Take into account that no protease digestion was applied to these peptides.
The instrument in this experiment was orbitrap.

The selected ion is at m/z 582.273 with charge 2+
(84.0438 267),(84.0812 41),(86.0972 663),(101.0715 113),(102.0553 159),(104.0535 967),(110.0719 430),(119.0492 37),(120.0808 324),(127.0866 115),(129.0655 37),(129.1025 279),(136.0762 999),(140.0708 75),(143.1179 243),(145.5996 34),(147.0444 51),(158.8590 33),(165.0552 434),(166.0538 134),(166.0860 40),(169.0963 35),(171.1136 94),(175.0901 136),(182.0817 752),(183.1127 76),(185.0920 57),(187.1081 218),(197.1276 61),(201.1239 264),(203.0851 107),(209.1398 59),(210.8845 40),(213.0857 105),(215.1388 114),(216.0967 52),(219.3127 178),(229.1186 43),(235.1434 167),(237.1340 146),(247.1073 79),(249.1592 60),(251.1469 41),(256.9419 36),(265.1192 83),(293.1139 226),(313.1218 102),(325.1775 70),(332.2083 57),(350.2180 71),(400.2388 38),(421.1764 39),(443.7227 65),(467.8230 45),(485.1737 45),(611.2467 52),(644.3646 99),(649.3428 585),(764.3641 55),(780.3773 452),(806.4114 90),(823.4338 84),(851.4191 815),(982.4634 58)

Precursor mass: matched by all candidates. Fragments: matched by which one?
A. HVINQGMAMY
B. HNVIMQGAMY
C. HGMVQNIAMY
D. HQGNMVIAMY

It's A: HVINQGMAMY. Matched b and y fragment ions: 9 for A, 5 for B, 5 for C and 5 for D.

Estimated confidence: 99%
Identified fragments:
136.0762,imm. Y
104.0535,imm. M
851.4191,b8+
182.0817,y1+
86.0972,imm. L/I
649.3428,b6+
780.3773,b7+
110.0719,imm. H
84.0438,imm. Q-NH3
237.1340,b2+
175.0901,internal MA-CO
101.0715,imm. Q
203.0851,internal MA
313.1218,y2+
350.2180,b3+
325.1775,b6++
209.1398,a2+
982.4634,b9+
332.2083,b3-H2O+